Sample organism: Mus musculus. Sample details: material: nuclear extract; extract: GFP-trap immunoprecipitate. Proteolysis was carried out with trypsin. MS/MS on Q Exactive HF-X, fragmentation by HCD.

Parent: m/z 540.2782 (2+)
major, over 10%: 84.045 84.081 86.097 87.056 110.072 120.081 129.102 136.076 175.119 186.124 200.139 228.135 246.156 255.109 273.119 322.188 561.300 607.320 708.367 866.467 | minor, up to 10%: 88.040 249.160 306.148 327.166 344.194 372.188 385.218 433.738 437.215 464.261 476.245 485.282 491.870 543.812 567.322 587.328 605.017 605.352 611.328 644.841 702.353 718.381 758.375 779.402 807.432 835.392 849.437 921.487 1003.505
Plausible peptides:
* GTNVFGSLER (99%)
Modifications: none | Mass error: +1.0 ppm | Intensity explained: 45% | Bonds covered: 5 of 9 | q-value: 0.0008 | Precursor neutral mass: 1078.542 Da | Order not fixed by the main ion series: G1-T2, G6-E9
Peak annotations: [(84.045, "E-H2O immonium"), (86.097, "L/I immonium"), (87.056, "N immonium"), (120.081, "F immonium"), (175.119, "y1"), (255.109, "b3-H2O"), (273.119, "b3"), (344.194, "a4"), (372.188, "b4"), (561.300, "y5"), (708.367, "y6"), (807.432, "y7"), (921.487, "y8")]